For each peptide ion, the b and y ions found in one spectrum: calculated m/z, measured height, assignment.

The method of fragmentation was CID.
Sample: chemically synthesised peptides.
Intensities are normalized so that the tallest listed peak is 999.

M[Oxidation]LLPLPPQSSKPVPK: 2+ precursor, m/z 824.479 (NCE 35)
244.166 = 40 "y2"
261.127 = 123 "b2"
343.234 = 8 "y3"
374.211 = 418 "b3"
435.756 = 8 "y8^2"
440.287 = 55 "y4"
471.264 = 70 "b4"
484.282 = 10 "y9^2"
532.809 = 362 "y10^2"
568.382 = 42 "y5"
584.348 = 141 "b5"
589.351 = 27 "y11^2"
637.877 = 495 "y12^2"
653.365 = 11 "b12^2"
655.414 = 43 "y6"
681.400 = 30 "b6"
694.419 = 362 "y13^2"
702.900 = 46 "b13^2"
742.446 = 62 "y7"
750.961 = 84 "y14^2"
751.426 = 104 "b14^2"
778.453 = 76 "b7"
870.504 = 12 "y8"
906.512 = 31 "b8"
967.557 = 43 "y9"
993.544 = 11 "b9"
1064.610 = 959 "y10"
1080.576 = 19 "b10"
1177.694 = 45 "y11"
1208.671 = 45 "b11"
1274.747 = 999 "y12"
1305.724 = 5 "b12"
1387.831 = 37 "y13"
1404.792 = 114 "b13"
1500.915 = 38 "y14"
1501.845 = 28 "b14"

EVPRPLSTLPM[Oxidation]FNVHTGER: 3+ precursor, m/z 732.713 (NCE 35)
229.118 = 18 "b2"
290.166 = 12 "b5^2"
300.148 = 27 "y5^2"
304.162 = 23 "y2"
326.171 = 36 "b3"
349.683 = 12 "y6^2"
361.183 = 69 "y3"
390.224 = 26 "b7^2"
406.704 = 24 "y7^2"
440.748 = 34 "b8^2"
462.231 = 248 "y4"
480.238 = 97 "y8^2"
482.272 = 88 "b4"
497.290 = 43 "b9^2"
579.325 = 42 "b5"
599.290 = 405 "y5"
602.282 = 999 "y10^2"
619.334 = 143 "b11^2"
658.824 = 153 "y11^2"
692.409 = 117 "b6"
698.358 = 212 "y6"
709.348 = 115 "y12^2"
779.441 = 69 "b7"
799.424 = 82 "b14^2"
809.406 = 12 "y14^2"
812.401 = 166 "y7"
867.953 = 61 "b15^2"
880.489 = 158 "b8"
918.477 = 68 "b16^2"
946.988 = 60 "b17^2"
959.469 = 237 "y8"
984.510 = 289 "y17^2"
993.573 = 822 "b9"
1011.509 = 142 "b18^2"
1090.625 = 17 "b10"
1106.505 = 65 "y9"
1203.557 = 190 "y10"
1237.661 = 60 "b11"
1316.642 = 12 "y11"
1384.729 = 12 "b12"
1597.841 = 18 "b14"

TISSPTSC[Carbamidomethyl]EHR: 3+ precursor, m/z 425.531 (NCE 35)
156.593 = 2 "y2^2"
175.119 = 2 "y1"
215.139 = 129 "b2"
221.114 = 1 "y3^2"
301.129 = 2 "y4^2"
302.171 = 5 "b3"
312.178 = 3 "y2"
344.645 = 2 "y5^2"
389.203 = 3 "b4"
395.169 = 3 "y6^2"
441.220 = 2 "y3"
443.695 = 47 "y7^2"
487.211 = 22 "y8^2"
530.727 = 999 "y9^2"
550.737 = 1 "b10^2"
587.269 = 14 "y10^2"
587.304 = 14 "b6"
601.251 = 2 "y4"
674.336 = 1 "b7"
688.283 = 2 "y5"
789.331 = 1 "y6"
834.366 = 1 "b8"
886.384 = 3 "y7"
963.409 = 1 "b9"

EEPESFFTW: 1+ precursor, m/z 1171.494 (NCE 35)
356.145 = 6 "b3"
453.213 = 10 "y3"
485.188 = 13 "b4"
572.220 = 47 "b5"
600.282 = 23 "y4"
687.314 = 39 "y5"
719.288 = 225 "b6"
816.356 = 2 "y6"
866.357 = 424 "b7"
913.409 = 999 "y7"
967.404 = 534 "b8"
1042.452 = 4 "y8"